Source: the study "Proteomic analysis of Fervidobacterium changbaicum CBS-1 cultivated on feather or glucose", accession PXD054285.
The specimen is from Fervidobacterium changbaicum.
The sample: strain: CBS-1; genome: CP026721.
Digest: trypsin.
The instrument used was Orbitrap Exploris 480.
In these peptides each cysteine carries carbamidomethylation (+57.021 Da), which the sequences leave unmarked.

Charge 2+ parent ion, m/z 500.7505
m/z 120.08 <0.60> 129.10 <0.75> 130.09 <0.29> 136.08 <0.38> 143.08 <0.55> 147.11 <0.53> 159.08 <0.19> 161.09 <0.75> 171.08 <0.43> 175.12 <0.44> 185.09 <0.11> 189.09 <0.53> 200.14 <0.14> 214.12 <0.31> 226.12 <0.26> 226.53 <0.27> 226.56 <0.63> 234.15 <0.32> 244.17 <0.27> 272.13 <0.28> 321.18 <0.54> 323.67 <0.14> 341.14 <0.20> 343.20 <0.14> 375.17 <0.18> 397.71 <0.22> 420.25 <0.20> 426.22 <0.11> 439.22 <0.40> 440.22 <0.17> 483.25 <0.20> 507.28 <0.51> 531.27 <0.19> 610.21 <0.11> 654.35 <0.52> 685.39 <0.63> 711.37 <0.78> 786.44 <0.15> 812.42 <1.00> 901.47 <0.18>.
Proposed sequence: STTGFSVSSK (very high, 99%)
Modifications: none; Molecular formula: C42H69N11O17; Monoisotopic mass: 999.4873 Da; Error: -0.8 ppm; Explained intensity: 58%; Bonds covered: 8 of 9; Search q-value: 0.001; Taxon: Fervidobacterium changbaicum
Peak labels:
y1	147.11
y2	234.15
y3	321.18
y4	420.25
y5	507.28
y6	654.35
y7	711.37
y8	812.42
b2	189.09
y1-H2O	129.10
y1-NH3	130.09
y8-H2O++	397.71
b2-H2O	171.08
b3-H2O	272.13
a2	161.09
internal TG	159.08
immonium F	120.08